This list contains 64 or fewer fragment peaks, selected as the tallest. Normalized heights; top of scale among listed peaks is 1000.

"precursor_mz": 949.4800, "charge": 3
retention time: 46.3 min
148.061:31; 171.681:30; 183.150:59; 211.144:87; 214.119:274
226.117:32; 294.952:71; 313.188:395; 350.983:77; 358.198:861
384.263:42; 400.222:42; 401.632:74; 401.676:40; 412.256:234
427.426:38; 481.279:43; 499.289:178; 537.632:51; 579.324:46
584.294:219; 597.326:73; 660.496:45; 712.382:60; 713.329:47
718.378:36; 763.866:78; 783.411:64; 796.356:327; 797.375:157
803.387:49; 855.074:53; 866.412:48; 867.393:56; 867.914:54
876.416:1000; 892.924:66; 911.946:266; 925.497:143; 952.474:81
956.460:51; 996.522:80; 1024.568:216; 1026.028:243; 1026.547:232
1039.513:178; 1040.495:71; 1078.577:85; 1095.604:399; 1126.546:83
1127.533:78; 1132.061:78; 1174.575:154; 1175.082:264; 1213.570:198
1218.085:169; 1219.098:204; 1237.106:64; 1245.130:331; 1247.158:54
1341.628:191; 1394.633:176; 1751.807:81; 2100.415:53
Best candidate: VNVVSPSLEVAPGAGQGASSSRPDPEPLE
Estimated confidence: 99%
Formula: C121H196N34O45
Monoisotopic mass: 2845.4094 Da
Precursor error: +3.1 ppm
Share of listed intensity explained: 70%
Bond coverage: 17 of 28
Protein: Myosin light chain kinase 3 (MYLK3, Q32MK0)
Residues: 271-299
Organism: Homo sapiens
Stretches of unproven order: V1-N2, P6-E9, P12-A14, G15-Q16, G17-A18, P23-D24, P25-E26, P27-L28
Fragment assignments:
148.061:31 "y_1"; 171.681:30 "?"; 183.150:59 "internal PL-CO"; 211.144:87 "internal PL"; 214.119:274 "b_2"
226.117:32 "internal APG"; 294.952:71 "?"; 313.188:395 "b_3"; 350.983:77 "?"; 358.198:861 "y_3"
384.263:42 "a_4"; 400.222:42 "internal NVVS"; 401.632:74 "?"; 401.676:40 "?"; 412.256:234 "b_4"
427.426:38 "?"; 481.279:43 "b_5-H2O"; 499.289:178 "b_5"; 537.632:51 "?"; 579.324:46 "?"
584.294:219 "y_5"; 597.326:73 "internal PSLEVA"; 660.496:45 "?"; 712.382:60 "?"; 713.329:47 "?"
718.378:36 "?"; 763.866:78 "y_15++"; 783.411:64 "?"; 796.356:327 "?"; 797.375:157 "?"
803.387:49 "?"; 855.074:53 "?"; 866.412:48 "?"; 867.393:56 "?"; 867.914:54 "?"
876.416:1000 "y_18++"; 892.924:66 "?"; 911.946:266 "?"; 925.497:143 "b_9"; 952.474:81 "y_8"
956.460:51 "?"; 996.522:80 "?"; 1024.568:216 "b_10"; 1026.028:243 "b_22++"; 1026.547:232 "?"
1039.513:178 "y_9"; 1040.495:71 "?"; 1078.577:85 "b_11-NH3"; 1095.604:399 "b_11"; 1126.546:83 "y_10"
1127.533:78 "?"; 1132.061:78 "b_24++"; 1174.575:154 "y_24++"; 1175.082:264 "y_24++ isotope"; 1213.570:198 "y_11"
1218.085:169 "y_25++"; 1219.098:204 "?"; 1237.106:64 "?"; 1245.130:331 "b_26++"; 1247.158:54 "?"
1341.628:191 "y_13"; 1394.633:176 "?"; 1751.807:81 "y_18"; 2100.415:53 "?"

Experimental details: The origin of the sample is Homo sapiens. For these spectra the fragmentation method was HCD.